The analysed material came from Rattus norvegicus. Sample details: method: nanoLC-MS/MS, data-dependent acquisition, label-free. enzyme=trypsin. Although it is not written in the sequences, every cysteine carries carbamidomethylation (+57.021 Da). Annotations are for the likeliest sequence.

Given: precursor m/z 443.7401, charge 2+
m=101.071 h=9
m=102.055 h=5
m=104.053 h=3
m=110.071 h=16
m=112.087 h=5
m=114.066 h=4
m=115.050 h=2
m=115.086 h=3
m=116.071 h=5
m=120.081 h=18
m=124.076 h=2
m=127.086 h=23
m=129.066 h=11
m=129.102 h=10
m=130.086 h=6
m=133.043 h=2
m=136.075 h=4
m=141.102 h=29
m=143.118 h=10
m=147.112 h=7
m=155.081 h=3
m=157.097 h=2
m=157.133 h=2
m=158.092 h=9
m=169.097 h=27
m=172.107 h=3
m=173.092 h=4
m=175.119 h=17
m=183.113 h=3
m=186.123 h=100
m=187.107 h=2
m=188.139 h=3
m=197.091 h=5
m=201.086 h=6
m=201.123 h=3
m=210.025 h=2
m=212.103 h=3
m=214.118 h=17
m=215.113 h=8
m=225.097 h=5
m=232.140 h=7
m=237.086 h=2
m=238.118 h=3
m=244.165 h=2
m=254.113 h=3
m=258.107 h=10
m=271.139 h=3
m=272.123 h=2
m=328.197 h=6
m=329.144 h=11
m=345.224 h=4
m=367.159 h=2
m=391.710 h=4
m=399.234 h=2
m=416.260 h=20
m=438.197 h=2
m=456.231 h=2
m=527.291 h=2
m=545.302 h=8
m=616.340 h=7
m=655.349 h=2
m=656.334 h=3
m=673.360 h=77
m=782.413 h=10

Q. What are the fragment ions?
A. y1 +R (175.119), y2 +G (232.140), y3 +L (345.224), y4 +A (416.260), y5 +E (545.302), y6 +A (616.340), y7 +G (673.360), b2 +NV (214.118), b3 +G (271.139), y1-NH3 (158.092), y2-NH3 (215.113), y3-NH3 (328.197), y4-NH3 (399.234), y5-H2O (527.291), y7-NH3 (656.334), b2-NH3 (197.091), b3-NH3 (254.113), a2 (186.123), int GA-CO (101.071), int GA (129.066), int VG-CO (129.102), int VG (157.097), int AE-CO (173.092), int AE (201.086), int GAE (258.107), int AEA (272.123), int GAEA (329.144), imm. E (102.055), imm. R-NH3 (112.087)

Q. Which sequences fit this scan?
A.
1. NVGAEALGR, 99%

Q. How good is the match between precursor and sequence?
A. With a calculated m/z of 443.7407, the error comes to -1.3 ppm.